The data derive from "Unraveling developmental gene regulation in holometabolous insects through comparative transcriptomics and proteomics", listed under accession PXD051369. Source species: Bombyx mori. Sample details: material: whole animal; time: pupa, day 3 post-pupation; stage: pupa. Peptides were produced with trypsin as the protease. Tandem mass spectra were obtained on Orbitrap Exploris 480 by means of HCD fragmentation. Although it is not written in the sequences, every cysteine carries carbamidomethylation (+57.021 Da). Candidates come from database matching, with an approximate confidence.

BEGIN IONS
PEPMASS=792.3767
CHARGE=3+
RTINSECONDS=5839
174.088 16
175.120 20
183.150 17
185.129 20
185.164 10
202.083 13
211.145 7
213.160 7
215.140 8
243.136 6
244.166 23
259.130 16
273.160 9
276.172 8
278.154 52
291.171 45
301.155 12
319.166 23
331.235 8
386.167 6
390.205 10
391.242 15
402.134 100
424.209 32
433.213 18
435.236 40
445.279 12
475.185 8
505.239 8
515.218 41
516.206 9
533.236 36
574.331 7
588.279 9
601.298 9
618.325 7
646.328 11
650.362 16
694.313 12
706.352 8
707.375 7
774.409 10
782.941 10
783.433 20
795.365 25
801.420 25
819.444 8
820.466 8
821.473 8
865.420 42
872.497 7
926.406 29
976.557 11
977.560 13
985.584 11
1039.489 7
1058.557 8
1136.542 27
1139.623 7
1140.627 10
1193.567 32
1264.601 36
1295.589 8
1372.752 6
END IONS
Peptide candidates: {"NSN[Deamidated]EFVIFKEDSVPM[Oxidation]TEIMK": 0.45}
Precursor neutral mass: 2374.108 Da
Ions assigned:
  278.154 y2
  865.420 y7
  424.209 y7-H2O++
  801.420 y7-CH4SO
  433.213 y7++
  174.088 a2
  391.242 y3
  202.083 b2
  1295.589 y11